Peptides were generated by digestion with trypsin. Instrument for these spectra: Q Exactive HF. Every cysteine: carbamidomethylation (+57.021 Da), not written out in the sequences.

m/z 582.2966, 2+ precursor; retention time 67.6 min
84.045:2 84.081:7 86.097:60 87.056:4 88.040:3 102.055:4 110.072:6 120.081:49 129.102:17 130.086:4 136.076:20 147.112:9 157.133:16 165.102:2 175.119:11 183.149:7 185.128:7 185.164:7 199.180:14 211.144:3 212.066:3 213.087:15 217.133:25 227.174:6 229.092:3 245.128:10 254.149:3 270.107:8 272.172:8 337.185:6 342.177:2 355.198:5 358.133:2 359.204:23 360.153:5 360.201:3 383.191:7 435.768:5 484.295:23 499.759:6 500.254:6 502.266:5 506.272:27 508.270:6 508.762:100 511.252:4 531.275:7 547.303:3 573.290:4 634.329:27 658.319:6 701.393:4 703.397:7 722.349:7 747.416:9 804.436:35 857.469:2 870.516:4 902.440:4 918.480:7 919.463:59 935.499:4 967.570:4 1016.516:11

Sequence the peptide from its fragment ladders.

From precursor m/z 582.2966 and charge 2+, the neutral mass comes to 1162.579 Da.

y-ion series, C-terminus onward, starting at 19.018 (water plus a proton):
y1 175.119: +156.101 = R
y3 359.204: +184.085 = possibly P + S (order not shown)
y4 506.272: +147.068 = F
y5 634.329: +128.057 = Q
y6 747.416: +113.087 = L/I
y7 804.436: +57.020 = G
y8 919.463: +115.027 = maybe D
y9 1016.516: +97.053 = P
Spacing between the final y ion and MH+: 147.07 = F

Start at 1.007 (a proton) and follow the b series from the N-terminus:
b2 245.128: +244.121 = possibly F + P, or L/I + M (order not shown)
b3 360.153: +115.025 = maybe D
b(n) 658.319: +298.166 = a gap (residues unknown)
b(n) 902.440: +244.121 = possibly F + P, or L/I + M (order not shown)
The whole peptide (MH+ - H2O) lies 243.14 above the last b ion, matching possibly D + K, or R + S (order not shown)

The complement of y 359.204 lies 97.05 from b 902.440: P
The complement of y 175.119 lies 87.03 from b 902.440: S

These steps get as far as FP{115.025}GLQFPSR, leaving the gaps open. L is written for L/I.

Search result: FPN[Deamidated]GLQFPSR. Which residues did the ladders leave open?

- N[Deamidated]: calculated 115.027, observed 115.025
Whole peptide: calculated 1162.577 Da, measured 1162.579.

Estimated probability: 99%
Peak identities: y1 = 175.119, y3 = 359.204, y4 = 506.272, y5 = 634.329, y6 = 747.416, y7 = 804.436, y8 = 919.463, y9 = 1016.516, y9++ = 508.762, b2 = 245.128, b3 = 360.153, b6 = 658.319, b8 = 902.440, y3-NH3 = 342.177, y9-H2O++ = 499.759, y9-NH3++ = 500.254, a2 = 217.133, prec-H2O++ = 573.290, int(PN[Deamidated]) = 213.087, int(PN[Deamidated]G) = 270.107, int(PN[Deamidated]GL) = 383.191, int(PN[Deamidated]GLQ) = 511.252, imm. Q-NH3 = 84.045, imm. L/I = 86.097, imm. F = 120.081